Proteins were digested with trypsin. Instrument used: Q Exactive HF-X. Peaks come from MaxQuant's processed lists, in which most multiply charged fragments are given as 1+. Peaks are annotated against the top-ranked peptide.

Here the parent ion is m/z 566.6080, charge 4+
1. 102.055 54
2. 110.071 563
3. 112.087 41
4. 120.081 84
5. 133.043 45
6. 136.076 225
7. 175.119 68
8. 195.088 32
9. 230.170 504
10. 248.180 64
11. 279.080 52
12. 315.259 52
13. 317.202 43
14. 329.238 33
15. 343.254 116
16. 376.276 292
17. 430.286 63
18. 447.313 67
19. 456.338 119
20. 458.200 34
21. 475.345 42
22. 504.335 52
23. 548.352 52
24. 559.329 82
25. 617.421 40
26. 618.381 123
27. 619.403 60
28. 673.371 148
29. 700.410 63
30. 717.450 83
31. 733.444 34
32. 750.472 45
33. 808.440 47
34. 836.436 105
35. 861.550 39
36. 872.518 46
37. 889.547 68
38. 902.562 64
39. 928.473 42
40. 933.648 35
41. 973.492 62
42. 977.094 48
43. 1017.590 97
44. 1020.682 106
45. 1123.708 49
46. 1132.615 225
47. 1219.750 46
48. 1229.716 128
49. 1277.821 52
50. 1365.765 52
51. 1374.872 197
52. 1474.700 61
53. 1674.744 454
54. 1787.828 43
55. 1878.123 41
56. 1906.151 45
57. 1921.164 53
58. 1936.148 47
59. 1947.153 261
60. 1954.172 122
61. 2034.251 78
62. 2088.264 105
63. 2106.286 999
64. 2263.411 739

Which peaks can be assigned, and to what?
376.276 -> y1; 933.648 -> y4; 1020.682 -> y5; 1277.821 -> y8; 1374.872 -> y9; 1921.164 -> y13; 343.254 -> b1; 456.338 -> b2; 619.403 -> b3; 733.444 -> b4; 889.547 -> b5; 872.518 -> b5-NH3; 315.259 -> a1; 861.550 -> a5; 2263.411 -> p; 112.087 -> immonium R-NH3; 136.076 -> immonium Y; 230.170 -> cleaved tag

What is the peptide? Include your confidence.
- (tmt)-LLYNRPGTVSSLK(tmt)K(tmt) [99%]